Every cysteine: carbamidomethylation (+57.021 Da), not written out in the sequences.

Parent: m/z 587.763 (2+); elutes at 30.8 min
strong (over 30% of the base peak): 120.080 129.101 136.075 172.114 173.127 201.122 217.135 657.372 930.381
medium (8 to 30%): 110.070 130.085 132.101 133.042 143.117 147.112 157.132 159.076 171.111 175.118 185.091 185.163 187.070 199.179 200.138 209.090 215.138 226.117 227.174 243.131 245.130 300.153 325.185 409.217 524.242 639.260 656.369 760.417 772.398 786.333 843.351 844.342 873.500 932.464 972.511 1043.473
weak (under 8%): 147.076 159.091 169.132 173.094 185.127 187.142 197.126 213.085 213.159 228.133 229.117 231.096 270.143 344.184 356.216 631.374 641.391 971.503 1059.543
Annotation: y1 +R = 175.12 | y3 +SF = 409.22 | y4 +D = 524.24 | y5 +D = 639.26 | y6 +F = 786.33 | y7 +G = 843.35 | y8 +S = 930.38 | y9 +L = 1043.47 | b2 +ML = 245.13 | a2 = 217.14 | F immonium = 120.08
Sequence: MLSGFDDSFR
Confidence: 0.75
Not ruled out: MLSGFDDAYR, probability 0.10
The evidence is split between these peptides.

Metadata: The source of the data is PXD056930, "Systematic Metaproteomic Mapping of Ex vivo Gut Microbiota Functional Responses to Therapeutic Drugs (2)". Recorded for this sample: organism: human gut metagenome; material: feces (ex vivo cultured gut microbiota). The protease here was trypsin. Mass spectrometer: Orbitrap Exploris 480. Fragmentation method: HCD.